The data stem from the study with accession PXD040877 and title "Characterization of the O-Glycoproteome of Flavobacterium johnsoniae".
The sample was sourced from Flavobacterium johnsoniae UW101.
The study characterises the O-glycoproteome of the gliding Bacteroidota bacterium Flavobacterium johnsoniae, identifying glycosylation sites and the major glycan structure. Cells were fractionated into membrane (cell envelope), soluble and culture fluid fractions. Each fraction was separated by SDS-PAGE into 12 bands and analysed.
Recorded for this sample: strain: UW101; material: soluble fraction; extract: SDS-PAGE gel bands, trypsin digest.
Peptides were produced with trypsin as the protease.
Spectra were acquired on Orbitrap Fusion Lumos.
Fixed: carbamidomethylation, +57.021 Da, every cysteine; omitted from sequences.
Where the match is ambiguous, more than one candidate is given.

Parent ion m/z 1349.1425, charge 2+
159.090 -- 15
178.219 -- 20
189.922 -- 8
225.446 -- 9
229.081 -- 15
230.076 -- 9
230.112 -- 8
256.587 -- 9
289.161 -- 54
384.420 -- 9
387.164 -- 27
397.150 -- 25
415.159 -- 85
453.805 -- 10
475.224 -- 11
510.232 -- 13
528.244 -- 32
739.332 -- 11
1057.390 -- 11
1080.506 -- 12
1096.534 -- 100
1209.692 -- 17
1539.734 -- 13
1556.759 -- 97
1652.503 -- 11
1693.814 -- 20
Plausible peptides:
1) (+42.01)-EGWIFTLDHPSYIPFLTYADNR (35%)
Neutral mass: 2696.270 Da
Ions assigned:
159.090 -- 15 [W immonium]
178.219 -- 20 [?]
189.922 -- 8 [?]
225.446 -- 9 [?]
229.081 -- 15 [b2]
230.076 -- 9 [internal DN]
230.112 -- 8 [?]
256.587 -- 9 [?]
289.161 -- 54 [y2]
384.420 -- 9 [?]
387.164 -- 27 [a3]
397.150 -- 25 [b3-H2O]
415.159 -- 85 [b3]
453.805 -- 10 [?]
475.224 -- 11 [y4]
510.232 -- 13 [b4-H2O]
528.244 -- 32 [b4]
739.332 -- 11 [y6]
1057.390 -- 11 [?]
1080.506 -- 12 [?]
1096.534 -- 100 [y9]
1209.692 -- 17 [?]
1539.734 -- 13 [y13-NH3]
1556.759 -- 97 [y13]
1652.503 -- 11 [?]
1693.814 -- 20 [y14]